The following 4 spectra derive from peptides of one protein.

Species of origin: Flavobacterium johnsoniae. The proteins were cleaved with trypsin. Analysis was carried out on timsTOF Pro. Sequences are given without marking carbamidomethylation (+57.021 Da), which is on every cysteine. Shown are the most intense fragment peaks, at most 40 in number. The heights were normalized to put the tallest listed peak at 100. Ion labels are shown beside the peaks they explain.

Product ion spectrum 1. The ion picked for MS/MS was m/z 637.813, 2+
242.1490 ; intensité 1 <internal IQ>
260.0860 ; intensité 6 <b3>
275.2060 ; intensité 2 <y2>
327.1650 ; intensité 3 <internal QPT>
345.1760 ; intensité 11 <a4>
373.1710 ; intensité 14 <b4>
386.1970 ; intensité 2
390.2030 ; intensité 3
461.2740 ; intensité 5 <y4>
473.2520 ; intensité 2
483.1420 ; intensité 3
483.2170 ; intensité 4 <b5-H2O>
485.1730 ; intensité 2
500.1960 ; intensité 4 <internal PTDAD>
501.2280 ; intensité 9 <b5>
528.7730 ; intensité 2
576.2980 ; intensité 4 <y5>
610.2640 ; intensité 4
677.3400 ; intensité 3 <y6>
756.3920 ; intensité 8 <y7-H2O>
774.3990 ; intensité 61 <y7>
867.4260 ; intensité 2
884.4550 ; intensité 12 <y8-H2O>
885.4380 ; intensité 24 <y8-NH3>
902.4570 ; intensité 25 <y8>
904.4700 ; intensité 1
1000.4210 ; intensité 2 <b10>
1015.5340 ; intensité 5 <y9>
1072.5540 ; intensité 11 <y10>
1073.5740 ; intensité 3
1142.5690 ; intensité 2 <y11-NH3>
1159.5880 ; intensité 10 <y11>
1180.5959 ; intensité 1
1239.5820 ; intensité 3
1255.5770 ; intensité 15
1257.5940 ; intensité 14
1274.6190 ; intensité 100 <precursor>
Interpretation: DSGIQPTDADKK, probability 0.99

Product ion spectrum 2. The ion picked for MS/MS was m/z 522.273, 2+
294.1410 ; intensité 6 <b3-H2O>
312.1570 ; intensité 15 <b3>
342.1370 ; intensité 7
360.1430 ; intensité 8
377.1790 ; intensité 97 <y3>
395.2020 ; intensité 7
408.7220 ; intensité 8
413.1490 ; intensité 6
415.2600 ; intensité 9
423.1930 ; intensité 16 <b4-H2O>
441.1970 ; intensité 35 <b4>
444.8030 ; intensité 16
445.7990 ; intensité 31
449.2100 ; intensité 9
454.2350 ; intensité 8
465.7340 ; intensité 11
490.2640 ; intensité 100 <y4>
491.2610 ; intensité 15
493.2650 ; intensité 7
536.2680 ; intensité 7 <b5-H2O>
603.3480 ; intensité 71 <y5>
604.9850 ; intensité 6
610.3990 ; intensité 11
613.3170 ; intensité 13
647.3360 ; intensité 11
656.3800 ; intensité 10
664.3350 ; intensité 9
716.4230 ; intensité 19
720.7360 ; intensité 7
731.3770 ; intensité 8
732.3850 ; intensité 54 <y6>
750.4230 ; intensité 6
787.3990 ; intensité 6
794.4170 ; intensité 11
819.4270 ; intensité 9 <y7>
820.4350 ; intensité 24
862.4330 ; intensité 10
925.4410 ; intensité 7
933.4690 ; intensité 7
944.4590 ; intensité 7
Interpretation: (pyro)-QISELLSDR, probability 0.99

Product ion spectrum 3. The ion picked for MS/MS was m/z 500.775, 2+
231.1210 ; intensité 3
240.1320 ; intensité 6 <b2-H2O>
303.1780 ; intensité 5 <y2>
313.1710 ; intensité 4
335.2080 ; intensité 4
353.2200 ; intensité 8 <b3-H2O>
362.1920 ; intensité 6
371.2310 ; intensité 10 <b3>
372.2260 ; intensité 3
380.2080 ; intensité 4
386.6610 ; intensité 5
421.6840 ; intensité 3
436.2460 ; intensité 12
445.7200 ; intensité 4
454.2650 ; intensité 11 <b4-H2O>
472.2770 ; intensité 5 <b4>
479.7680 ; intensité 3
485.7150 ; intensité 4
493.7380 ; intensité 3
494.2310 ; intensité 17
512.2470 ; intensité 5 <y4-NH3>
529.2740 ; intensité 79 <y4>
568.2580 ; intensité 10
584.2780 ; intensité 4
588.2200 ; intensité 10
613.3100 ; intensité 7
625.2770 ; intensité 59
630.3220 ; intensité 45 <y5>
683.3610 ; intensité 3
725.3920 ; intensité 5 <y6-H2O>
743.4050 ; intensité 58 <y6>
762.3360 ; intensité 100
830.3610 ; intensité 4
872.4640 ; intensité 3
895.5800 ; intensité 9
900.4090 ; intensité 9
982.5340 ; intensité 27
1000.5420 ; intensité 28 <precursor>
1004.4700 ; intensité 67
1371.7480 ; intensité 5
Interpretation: EKLTPEQR, probability 0.99

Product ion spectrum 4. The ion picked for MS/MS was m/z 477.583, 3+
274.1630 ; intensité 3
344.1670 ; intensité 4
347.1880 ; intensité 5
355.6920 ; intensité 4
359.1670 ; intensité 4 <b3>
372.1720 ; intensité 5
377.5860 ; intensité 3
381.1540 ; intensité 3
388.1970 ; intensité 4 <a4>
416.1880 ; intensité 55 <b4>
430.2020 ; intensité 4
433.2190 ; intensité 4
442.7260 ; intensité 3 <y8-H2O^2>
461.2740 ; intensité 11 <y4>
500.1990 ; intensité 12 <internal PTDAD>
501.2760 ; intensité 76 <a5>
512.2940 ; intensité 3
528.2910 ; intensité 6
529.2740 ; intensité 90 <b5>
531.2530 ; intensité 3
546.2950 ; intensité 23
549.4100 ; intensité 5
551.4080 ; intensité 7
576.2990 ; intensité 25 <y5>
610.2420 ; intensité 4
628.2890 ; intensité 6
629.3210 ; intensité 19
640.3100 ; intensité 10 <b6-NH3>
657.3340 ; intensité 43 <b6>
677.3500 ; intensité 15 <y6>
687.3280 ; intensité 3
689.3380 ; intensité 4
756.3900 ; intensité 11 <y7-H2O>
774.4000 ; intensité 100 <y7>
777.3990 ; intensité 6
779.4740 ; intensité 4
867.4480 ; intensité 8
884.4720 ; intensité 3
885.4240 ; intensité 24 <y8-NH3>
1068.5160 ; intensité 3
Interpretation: RDSGIQPTDADKK, probability 0.99

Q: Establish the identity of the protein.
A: LTXXQ motif family protein (SAMN05444388_11379, A0A1M5UB45).

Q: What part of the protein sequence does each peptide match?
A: EKLTPEQR (31-38), QISELLSDR (165-173), RDSGIQPTDADKK (185-197), DSGIQPTDADKK (186-197).

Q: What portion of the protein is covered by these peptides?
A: Sequence coverage is 12% (30 of 245 residues).